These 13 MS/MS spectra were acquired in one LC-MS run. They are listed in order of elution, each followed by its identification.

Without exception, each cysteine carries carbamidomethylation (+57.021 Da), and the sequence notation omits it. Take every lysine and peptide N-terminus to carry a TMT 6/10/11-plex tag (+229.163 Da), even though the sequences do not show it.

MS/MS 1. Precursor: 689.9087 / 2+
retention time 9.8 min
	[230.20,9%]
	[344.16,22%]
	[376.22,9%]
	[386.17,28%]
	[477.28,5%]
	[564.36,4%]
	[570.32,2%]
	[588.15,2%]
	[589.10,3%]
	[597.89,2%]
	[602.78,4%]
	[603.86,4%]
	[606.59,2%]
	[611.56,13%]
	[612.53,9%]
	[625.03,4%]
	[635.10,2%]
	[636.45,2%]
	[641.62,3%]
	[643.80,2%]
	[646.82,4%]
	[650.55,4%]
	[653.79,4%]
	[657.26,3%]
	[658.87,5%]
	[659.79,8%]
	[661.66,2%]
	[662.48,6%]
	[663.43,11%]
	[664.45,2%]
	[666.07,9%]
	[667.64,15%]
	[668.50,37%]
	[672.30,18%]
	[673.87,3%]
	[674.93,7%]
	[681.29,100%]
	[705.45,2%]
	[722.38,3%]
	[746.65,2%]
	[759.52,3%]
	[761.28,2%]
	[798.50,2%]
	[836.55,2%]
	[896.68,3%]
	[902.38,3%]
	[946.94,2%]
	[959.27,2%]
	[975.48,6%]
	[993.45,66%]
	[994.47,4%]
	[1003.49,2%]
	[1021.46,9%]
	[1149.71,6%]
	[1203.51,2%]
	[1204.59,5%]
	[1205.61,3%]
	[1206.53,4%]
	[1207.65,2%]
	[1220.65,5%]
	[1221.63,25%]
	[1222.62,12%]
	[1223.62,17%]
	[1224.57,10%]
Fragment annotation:
| m/z | ion |
|---|---|
| 376.22 | y1 |
| 477.28 | y2 |
| 564.36 | y3 |
| 722.38 | y5 |
| 993.45 | y8 |
| 386.17 | b1 |
| 570.32 | b3 |
| 657.26 | b4 |
| 902.38 | b7 |
| 1003.49 | b8 |
| 798.50 | b6-NH3 |
| 681.29 | parent-H2O 2+ |
| 994.47 | y8 isotope |
Best match: RPSSSASTK (0.99)
Theoretical neutral mass: 1377.7982 Da | Explained intensity: 40% | From protein: Sorbin and SH3 domain-containing protein 1 (SORBS1, Q9BX66) | Protein's organism: Homo sapiens | Neutral mass: 1377.803 Da

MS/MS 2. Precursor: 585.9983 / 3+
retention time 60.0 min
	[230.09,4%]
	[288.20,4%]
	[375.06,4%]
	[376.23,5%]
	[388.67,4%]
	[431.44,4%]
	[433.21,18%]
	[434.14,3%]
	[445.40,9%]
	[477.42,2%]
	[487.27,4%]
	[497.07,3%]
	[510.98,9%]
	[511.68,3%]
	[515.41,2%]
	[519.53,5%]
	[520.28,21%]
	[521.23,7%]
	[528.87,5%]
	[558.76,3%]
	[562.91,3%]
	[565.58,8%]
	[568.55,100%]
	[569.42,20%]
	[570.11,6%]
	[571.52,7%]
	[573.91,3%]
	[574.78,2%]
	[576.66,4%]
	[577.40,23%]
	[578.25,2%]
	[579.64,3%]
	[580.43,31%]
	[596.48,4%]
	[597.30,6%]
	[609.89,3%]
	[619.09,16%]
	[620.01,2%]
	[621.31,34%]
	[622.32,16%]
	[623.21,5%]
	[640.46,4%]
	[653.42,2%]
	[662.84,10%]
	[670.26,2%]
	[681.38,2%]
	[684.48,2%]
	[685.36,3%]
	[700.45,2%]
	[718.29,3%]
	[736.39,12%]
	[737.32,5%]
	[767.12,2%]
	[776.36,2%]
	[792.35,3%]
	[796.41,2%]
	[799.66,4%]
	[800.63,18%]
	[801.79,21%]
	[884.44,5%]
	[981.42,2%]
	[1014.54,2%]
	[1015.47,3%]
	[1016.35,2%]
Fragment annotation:
| m/z | ion |
|---|---|
| 376.23 | y1 |
| 433.21 | y2 |
| 520.28 | y3 |
| 621.31 | y4 |
| 736.39 | y5 |
| 776.36 | b4 |
| 445.40 | b5 2+ |
| 510.98 | b6 2+ |
| 568.55 | b7 2+ |
| 619.09 | b8 2+ |
| 662.84 | b9 2+ |
| 521.23 | y3 isotope |
| 622.32 | y4 isotope |
| 737.32 | y5 isotope |
Best match: RNIYLMDTSGK (0.99)
Theoretical neutral mass: 1754.9755 Da | Explained intensity: 49% | From protein: Replication protein A 70 kDa DNA-binding subunit (RPA1, P27694) | Protein's organism: Homo sapiens | Neutral mass: 1754.973 Da

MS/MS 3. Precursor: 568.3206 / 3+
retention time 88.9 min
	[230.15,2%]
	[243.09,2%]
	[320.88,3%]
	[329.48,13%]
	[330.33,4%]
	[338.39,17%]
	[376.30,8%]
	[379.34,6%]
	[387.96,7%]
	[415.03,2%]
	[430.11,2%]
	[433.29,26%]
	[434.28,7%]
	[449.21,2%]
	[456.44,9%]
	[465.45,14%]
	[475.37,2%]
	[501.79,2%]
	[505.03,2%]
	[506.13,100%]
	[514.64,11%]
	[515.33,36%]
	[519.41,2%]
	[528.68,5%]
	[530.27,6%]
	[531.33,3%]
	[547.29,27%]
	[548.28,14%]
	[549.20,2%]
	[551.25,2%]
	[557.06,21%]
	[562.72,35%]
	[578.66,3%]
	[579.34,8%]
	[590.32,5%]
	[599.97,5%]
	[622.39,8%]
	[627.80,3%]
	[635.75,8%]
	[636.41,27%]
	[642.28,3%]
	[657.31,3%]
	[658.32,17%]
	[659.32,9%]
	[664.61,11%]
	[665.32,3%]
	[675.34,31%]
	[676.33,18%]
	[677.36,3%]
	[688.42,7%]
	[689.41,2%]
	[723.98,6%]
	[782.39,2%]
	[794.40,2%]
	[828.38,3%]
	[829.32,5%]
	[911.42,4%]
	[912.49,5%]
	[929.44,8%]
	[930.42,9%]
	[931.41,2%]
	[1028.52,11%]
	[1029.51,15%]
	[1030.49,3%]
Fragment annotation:
| m/z | ion |
|---|---|
| 376.30 | y1 |
| 433.29 | y2 |
| 547.29 | y3 |
| 675.34 | y4 |
| 338.39 | y4 2+ |
| 642.28 | b4 |
| 828.38 | b5 |
| 929.44 | b6 |
| 465.45 | b6 2+ |
| 1028.52 | b7 |
| 514.64 | b7 2+ |
| 635.75 | b9 2+ |
| 664.61 | b10 2+ |
| 530.27 | y3-NH3 |
| 657.31 | y4-H2O |
| 658.32 | y4-NH3 |
| 911.42 | b6-H2O |
| 456.44 | b6-H2O 2+ |
| 434.28 | y2 isotope |
| 548.28 | y3 isotope |
| 659.32 | y4-NH3 isotope |
| 676.33 | y4 isotope |
Best match: SLPDWTVQNGK (0.99)
Theoretical neutral mass: 1701.9456 Da | Explained intensity: 41% | From protein: Platelet endothelial cell adhesion molecule (PECAM1, P16284) | Protein's organism: Homo sapiens | Neutral mass: 1701.940 Da

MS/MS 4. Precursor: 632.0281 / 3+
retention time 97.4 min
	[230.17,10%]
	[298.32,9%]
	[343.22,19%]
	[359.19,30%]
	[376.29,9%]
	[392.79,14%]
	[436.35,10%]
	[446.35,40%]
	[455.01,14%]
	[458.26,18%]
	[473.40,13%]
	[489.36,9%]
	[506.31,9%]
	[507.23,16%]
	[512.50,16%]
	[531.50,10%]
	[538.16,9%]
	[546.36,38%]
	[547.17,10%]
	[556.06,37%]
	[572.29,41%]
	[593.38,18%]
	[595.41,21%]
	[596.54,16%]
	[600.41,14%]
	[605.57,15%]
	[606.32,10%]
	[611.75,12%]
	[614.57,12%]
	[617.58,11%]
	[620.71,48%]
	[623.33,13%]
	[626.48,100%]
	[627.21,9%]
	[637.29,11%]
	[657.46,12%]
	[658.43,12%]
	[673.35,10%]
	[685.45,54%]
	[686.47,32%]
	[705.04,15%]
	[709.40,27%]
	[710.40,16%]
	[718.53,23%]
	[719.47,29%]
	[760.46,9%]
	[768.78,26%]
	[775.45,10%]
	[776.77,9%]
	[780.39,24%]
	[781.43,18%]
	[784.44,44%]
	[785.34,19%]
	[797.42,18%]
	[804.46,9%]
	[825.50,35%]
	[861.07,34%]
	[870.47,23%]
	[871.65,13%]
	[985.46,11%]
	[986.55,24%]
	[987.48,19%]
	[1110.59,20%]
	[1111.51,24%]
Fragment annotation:
| m/z | ion |
|---|---|
| 359.19 | y3 |
| 458.26 | y4 |
| 595.41 | y5 |
| 298.32 | y5 2+ |
| 709.40 | y6 |
| 780.39 | y7 |
| 455.01 | y8 2+ |
| 512.50 | y9 2+ |
| 1110.59 | y10 |
| 556.06 | y10 2+ |
| 605.57 | y11 2+ |
| 343.22 | b1 |
| 572.29 | b3 |
| 685.45 | b4 |
| 784.44 | b5 |
| 986.55 | b7 |
| 593.38 | b9 2+ |
| 657.46 | a4 |
| 785.34 | b5 isotope |
| 987.48 | b7 isotope |
Best match: ITQLVSDQANHVLAR (0.99)
Theoretical neutral mass: 1893.0635 Da | Explained intensity: 37% | From protein: Kinesin-like protein KIF21A (KIF21A, Q7Z4S6) | Protein's organism: Homo sapiens | Neutral mass: 1893.062 Da

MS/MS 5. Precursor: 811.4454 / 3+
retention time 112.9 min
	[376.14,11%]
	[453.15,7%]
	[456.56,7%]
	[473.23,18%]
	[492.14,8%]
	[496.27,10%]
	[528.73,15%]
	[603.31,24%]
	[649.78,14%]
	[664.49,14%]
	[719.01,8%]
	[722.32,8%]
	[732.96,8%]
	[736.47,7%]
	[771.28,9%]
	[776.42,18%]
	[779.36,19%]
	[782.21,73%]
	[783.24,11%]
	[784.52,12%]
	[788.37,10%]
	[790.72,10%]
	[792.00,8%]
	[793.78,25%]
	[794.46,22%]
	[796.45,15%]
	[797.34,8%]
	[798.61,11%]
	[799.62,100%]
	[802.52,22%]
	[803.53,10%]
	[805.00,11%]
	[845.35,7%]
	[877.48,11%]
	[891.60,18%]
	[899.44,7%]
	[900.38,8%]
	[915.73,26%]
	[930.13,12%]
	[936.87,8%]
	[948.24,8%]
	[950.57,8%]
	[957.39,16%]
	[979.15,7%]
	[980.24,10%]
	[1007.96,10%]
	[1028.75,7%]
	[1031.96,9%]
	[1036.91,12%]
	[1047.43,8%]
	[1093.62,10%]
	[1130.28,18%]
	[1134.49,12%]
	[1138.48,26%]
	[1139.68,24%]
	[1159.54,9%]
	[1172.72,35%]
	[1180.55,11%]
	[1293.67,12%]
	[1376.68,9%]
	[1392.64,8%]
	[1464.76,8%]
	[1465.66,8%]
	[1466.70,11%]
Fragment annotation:
| m/z | ion |
|---|---|
| 376.14 | y1 |
| 473.23 | y2 |
| 957.39 | y6 |
| 528.73 | y7 2+ |
| 649.78 | y9 2+ |
| 915.73 | y14 2+ |
| 1007.96 | y16 2+ |
| 1036.91 | y17 2+ |
| 603.31 | b4 |
| 771.28 | b6 |
| 1134.49 | b9 |
| 1376.68 | b11 |
| 845.35 | b14 2+ |
| 900.38 | b7-H2O |
Best match: MGGQPAFTDLEVITNRPK (0.90)
Theoretical neutral mass: 2431.3299 Da | Explained intensity: 20% | From protein: A-kinase anchor protein 9 (AKAP9, Q99996) | Protein's organism: Homo sapiens | Neutral mass: 2431.314 Da

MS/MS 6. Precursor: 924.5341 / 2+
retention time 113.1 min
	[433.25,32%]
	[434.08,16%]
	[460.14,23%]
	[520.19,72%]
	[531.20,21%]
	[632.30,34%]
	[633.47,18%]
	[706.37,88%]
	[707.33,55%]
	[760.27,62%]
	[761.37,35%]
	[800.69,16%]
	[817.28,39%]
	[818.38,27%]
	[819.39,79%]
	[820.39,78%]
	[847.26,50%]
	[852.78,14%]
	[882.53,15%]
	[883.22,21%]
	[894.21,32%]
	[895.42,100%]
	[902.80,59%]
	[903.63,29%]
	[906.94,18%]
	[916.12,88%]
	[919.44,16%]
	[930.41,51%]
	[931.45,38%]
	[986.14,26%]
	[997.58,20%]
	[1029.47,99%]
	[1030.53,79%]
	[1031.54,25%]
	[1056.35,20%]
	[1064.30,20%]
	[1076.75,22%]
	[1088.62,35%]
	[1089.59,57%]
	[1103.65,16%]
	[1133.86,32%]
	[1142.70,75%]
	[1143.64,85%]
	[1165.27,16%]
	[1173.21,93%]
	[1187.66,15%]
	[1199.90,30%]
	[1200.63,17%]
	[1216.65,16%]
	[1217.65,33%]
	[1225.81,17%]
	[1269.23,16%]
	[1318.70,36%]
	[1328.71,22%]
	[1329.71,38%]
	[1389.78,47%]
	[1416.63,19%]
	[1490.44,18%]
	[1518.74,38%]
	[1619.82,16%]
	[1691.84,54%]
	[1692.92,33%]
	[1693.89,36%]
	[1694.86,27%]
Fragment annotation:
| m/z | ion |
|---|---|
| 433.25 | y2 |
| 520.19 | y3 |
| 706.37 | y4 |
| 819.39 | y5 |
| 1031.54 | y7 |
| 1088.62 | y8 |
| 1216.65 | y9 |
| 460.14 | b2 |
| 531.20 | b3 |
| 632.30 | b4 |
| 760.27 | b5 |
| 817.28 | b6 |
| 930.41 | b7 |
| 1029.47 | b8 |
| 1142.70 | b9 |
| 1328.71 | b10 |
| 633.47 | b4 isotope |
| 761.37 | b5 isotope |
| 931.45 | b7 isotope |
| 1030.53 | b8 isotope |
Best match: TEATQGLVLWSGK (0.99)
Theoretical neutral mass: 1847.0558 Da | Explained intensity: 38% | From protein: Agrin (AGRN, O00468) | Protein's organism: Homo sapiens | Neutral mass: 1847.054 Da

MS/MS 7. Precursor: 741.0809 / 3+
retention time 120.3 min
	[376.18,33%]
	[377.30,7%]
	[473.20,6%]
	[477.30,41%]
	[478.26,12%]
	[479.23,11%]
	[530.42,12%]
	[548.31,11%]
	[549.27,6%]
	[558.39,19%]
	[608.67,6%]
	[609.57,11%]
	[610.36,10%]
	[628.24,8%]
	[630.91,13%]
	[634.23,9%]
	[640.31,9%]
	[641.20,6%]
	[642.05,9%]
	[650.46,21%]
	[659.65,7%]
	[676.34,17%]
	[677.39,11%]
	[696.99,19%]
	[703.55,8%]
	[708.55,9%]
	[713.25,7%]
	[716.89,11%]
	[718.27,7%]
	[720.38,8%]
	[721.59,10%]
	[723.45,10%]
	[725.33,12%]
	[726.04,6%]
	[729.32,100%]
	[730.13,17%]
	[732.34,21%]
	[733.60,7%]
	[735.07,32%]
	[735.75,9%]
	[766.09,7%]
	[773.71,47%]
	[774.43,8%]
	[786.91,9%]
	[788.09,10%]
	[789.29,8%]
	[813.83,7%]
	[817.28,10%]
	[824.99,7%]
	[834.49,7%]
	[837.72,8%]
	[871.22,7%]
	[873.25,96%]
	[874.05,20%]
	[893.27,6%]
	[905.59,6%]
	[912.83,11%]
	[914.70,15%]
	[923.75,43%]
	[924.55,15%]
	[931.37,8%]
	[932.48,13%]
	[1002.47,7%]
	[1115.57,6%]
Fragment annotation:
| m/z | ion |
|---|---|
| 376.18 | y1 |
| 477.30 | y2 |
| 548.31 | y3 |
| 676.34 | y4 |
| 932.48 | y15 2+ |
| 931.37 | b7 |
| 1002.47 | b8 |
| 1115.57 | b9 |
| 558.39 | b9 2+ |
| 716.89 | b12 2+ |
| 773.71 | b13 2+ |
| 837.72 | b14 2+ |
| 873.25 | b15 2+ |
| 923.75 | b16 2+ |
| 650.46 | b11-H2O 2+ |
| 735.07 | parent-H2O 3+ |
| 377.30 | y1 isotope |
| 478.26 | y2 isotope |
Best match: AGNQSMIALTTDLQATK (0.99)
Theoretical neutral mass: 2220.2190 Da | Explained intensity: 44% | From protein: Nesprin-2 (SYNE2, Q8WXH0) | Protein's organism: Homo sapiens | Neutral mass: 2220.221 Da

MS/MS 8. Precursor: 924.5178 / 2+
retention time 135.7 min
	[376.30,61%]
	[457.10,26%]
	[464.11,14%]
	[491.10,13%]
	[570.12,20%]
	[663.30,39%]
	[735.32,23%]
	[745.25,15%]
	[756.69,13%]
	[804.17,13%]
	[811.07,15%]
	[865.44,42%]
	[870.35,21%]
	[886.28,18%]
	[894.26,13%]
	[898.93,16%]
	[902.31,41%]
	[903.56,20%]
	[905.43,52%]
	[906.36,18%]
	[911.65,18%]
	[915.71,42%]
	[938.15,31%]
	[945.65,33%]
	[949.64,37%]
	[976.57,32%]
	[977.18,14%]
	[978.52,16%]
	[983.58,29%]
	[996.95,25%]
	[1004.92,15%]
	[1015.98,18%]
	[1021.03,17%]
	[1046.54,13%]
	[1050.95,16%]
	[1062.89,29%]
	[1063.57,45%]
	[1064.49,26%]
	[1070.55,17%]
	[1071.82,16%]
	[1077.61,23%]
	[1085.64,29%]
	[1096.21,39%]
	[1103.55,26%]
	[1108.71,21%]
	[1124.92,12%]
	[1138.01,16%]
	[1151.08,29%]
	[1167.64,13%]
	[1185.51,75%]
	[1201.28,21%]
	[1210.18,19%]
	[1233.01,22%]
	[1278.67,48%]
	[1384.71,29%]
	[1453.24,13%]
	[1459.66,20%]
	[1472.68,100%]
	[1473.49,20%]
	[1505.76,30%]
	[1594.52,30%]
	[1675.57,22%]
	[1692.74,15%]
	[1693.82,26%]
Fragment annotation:
| m/z | ion |
|---|---|
| 376.30 | y1 |
| 663.30 | y4 |
| 865.44 | y6 |
| 978.52 | y7 |
| 1278.67 | y9 |
| 1505.76 | y11 |
| 870.35 | b5 |
| 983.58 | b6 |
| 1070.55 | b7 |
| 1185.51 | b8 |
| 1472.68 | b11 |
| 1167.64 | b8-H2O |
| 915.71 | parent-H2O 2+ |
| 1473.49 | b11 isotope |
Best match: LNIWNISDTADK (0.99)
Theoretical neutral mass: 1847.0195 Da | Explained intensity: 33% | From protein: WD repeat-containing protein 7 (WDR7, Q9Y4E6) | Protein's organism: Homo sapiens | Neutral mass: 1847.021 Da

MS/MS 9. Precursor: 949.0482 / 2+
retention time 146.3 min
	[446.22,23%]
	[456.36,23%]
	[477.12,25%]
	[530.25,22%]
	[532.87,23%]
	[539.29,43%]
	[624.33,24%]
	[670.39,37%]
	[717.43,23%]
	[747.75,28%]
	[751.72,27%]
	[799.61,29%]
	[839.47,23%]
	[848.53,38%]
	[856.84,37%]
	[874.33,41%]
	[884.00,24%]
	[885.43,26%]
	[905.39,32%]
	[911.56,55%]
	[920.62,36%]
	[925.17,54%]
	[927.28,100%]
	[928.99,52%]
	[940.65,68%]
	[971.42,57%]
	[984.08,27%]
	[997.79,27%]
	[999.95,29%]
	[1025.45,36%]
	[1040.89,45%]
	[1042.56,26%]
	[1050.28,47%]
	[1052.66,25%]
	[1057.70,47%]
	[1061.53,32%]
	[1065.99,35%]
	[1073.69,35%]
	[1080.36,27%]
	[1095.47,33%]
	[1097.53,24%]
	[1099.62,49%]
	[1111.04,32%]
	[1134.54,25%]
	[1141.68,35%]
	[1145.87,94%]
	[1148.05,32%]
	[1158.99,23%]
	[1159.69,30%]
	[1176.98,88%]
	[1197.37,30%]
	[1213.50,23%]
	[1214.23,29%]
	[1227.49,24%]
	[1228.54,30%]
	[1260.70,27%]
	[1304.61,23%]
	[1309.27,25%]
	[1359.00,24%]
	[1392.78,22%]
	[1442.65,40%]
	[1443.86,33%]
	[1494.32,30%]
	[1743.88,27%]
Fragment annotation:
| m/z | ion |
|---|---|
| 1227.49 | y8 |
| 456.36 | b2 |
| 670.39 | b4 |
| 799.61 | b5 |
| 839.47 | y5-NH3 |
| 539.29 | b3-H2O |
Best match: ILTLENQVYSMK (0.90)
Theoretical neutral mass: 1896.0796 Da | Explained intensity: 8% | From protein: Golgin subfamily A member 4 (GOLGA4, Q13439) | Protein's organism: Homo sapiens | Neutral mass: 1896.082 Da

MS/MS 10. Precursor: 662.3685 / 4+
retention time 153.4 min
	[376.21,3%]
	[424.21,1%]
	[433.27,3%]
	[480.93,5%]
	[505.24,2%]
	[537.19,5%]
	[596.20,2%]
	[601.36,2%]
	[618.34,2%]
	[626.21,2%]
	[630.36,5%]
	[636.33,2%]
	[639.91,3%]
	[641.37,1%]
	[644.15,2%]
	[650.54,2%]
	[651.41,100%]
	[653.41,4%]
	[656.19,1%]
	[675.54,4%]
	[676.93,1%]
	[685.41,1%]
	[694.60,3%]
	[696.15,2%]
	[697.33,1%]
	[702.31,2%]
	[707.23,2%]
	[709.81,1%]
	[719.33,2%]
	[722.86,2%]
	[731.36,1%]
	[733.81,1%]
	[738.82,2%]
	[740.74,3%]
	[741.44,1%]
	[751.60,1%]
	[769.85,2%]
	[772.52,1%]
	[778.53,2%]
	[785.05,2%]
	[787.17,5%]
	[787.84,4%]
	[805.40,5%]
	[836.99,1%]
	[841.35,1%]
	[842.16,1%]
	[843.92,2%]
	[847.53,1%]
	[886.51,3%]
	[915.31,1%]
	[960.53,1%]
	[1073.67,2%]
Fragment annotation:
| m/z | ion |
|---|---|
| 376.21 | y1 |
| 433.27 | y2 |
| 843.92 | y14 2+ |
| 722.86 | b12 2+ |
| 886.51 | b15 2+ |
Best match: TSTASGLLLWQGVEVGEAGQGK (0.90)
Theoretical neutral mass: 2645.4430 Da | Explained intensity: 7% | From protein: Basement membrane-specific heparan sulfate proteoglycan core protein (HSPG2, P98160) | Protein's organism: Homo sapiens | Neutral mass: 2645.445 Da

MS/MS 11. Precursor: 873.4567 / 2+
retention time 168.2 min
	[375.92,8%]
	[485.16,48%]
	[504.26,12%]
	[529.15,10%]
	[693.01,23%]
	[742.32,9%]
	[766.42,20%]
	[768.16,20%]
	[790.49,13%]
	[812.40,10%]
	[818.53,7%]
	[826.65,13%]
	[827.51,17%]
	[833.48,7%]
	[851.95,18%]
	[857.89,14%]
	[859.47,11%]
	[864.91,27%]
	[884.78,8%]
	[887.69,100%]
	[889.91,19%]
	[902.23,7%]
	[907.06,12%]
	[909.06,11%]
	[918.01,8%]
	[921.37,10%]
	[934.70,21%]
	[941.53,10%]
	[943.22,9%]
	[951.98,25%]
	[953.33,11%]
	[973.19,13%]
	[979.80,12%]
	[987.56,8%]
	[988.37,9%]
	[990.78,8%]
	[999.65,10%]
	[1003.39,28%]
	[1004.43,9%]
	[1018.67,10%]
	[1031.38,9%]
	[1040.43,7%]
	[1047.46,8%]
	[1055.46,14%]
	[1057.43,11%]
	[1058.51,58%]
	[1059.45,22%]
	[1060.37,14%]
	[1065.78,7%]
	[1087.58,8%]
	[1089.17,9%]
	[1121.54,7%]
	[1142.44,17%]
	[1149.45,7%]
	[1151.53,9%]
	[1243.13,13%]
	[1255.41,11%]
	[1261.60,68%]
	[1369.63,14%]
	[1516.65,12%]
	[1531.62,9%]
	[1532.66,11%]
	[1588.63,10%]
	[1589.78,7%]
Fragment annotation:
| m/z | ion |
|---|---|
| 485.16 | y3 |
| 812.40 | y6 |
| 941.53 | y7 |
| 1055.46 | y8 |
| 1369.63 | y11 |
| 1047.46 | b7 |
| 1261.60 | b9 |
| 1151.53 | y9-NH3 |
Best match: FNSLNELVDFYR (0.99)
Theoretical neutral mass: 1744.8987 Da | Explained intensity: 18% | From protein: GRB2-related adapter protein (GRAP, Q13588) | Protein's organism: Homo sapiens | Neutral mass: 1744.899 Da

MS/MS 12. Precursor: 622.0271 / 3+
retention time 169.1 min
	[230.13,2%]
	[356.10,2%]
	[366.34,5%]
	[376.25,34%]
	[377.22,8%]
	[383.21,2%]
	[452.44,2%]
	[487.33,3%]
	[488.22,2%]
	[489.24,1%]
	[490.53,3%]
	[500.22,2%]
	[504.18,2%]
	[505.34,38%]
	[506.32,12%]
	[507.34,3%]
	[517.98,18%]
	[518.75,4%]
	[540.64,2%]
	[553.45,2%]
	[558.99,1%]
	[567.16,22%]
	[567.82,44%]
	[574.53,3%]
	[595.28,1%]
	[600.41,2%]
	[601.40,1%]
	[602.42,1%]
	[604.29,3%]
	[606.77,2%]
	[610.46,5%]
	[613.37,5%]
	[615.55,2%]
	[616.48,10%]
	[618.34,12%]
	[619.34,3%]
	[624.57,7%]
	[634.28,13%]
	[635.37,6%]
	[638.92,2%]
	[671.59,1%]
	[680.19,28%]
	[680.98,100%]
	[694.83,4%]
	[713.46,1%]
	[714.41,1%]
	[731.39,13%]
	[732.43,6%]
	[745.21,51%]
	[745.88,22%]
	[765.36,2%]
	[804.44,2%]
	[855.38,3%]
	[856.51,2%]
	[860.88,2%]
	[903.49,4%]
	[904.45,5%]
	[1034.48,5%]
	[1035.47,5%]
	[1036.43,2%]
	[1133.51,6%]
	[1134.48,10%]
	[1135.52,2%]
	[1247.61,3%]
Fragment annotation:
| m/z | ion |
|---|---|
| 376.25 | y1 |
| 505.34 | y2 |
| 618.34 | y3 |
| 634.28 | b4 |
| 903.49 | b7 |
| 1034.48 | b8 |
| 517.98 | b8 2+ |
| 680.19 | b11 2+ |
| 745.21 | b12 2+ |
| 487.33 | y2-H2O |
| 600.41 | y3-H2O |
| 765.36 | y12-H2O 2+ |
| 567.16 | b9 2+ or y8 2+ |
| 731.39 | y4 or b5 |
| 377.22 | y1 isotope |
| 506.32 | y2 isotope |
| 619.34 | y3 isotope |
| 635.37 | b4 isotope |
Best match: SFGLPGDMVLLEK (0.99)
Theoretical neutral mass: 1863.0582 Da | Explained intensity: 48% | From protein: Laminin subunit alpha-3 (LAMA3, Q16787) | Protein's organism: Homo sapiens | Neutral mass: 1863.059 Da

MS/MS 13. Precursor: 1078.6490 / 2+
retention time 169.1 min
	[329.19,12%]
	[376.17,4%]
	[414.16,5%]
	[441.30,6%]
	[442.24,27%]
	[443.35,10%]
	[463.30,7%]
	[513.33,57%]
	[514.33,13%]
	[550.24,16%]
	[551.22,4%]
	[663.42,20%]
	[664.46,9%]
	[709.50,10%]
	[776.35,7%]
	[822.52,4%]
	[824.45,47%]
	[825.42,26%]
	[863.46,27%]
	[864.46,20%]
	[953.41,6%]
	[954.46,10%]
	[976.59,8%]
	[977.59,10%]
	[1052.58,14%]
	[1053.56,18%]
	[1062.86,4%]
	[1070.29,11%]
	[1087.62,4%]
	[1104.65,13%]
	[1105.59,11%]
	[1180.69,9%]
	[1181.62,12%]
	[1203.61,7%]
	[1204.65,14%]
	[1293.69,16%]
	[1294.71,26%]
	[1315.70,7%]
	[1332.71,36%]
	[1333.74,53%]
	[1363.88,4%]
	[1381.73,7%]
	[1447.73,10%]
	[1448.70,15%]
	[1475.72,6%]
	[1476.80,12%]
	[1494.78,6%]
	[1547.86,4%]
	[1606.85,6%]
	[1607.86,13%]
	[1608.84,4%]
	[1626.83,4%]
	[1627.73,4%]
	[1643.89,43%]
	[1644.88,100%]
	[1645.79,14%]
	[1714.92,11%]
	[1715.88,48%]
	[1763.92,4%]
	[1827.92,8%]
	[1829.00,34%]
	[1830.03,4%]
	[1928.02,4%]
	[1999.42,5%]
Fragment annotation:
| m/z | ion |
|---|---|
| 376.17 | y1 |
| 463.30 | y2 |
| 550.24 | y3 |
| 663.42 | y4 |
| 776.35 | y5 |
| 863.46 | y6 |
| 976.59 | y7 |
| 1104.65 | y8 |
| 1203.61 | y9 |
| 1332.71 | y10 |
| 1447.73 | y11 |
| 1643.89 | y13 |
| 822.52 | y13 2+ |
| 1714.92 | y14 |
| 1827.92 | y15 |
| 329.19 | b1 |
| 442.24 | b2 |
| 513.33 | b3 |
| 709.50 | b5 |
| 824.45 | b6 |
| 953.41 | b7 |
| 1052.58 | b8 |
| 1180.69 | b9 |
| 1293.69 | b10 |
| 1606.85 | b13 |
| 1087.62 | y8-NH3 |
| 1315.70 | y10-NH3 |
| 1626.83 | y13-NH3 |
| 1475.72 | b12-H2O |
| 1476.80 | b12-NH3 |
| 1763.92 | b15-NH3 |
| 414.16 | a2 |
| 443.35 | b2 isotope |
| 514.33 | b3 isotope |
| 551.22 | y3 isotope |
| 664.46 | y4 isotope |
| 825.42 | b6 isotope |
| 1105.59 | y8 isotope |
| 1627.73 | y13-NH3 isotope |
Best match: VIAPVDEVQISILSSK (0.99)
Theoretical neutral mass: 2155.2870 Da | Explained intensity: 55% | From protein: Platelet endothelial cell adhesion molecule (PECAM1, P16284) | Protein's organism: Homo sapiens | Neutral mass: 2155.283 Da

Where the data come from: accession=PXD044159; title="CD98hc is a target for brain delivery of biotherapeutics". The sample was obtained from Homo sapiens. Proteins were subjected to digestion with trypsin. Instrument: Orbitrap Fusion; fragmentation: CID. Low-resolution MS/MS; allow 0.5 m/z on fragment masses.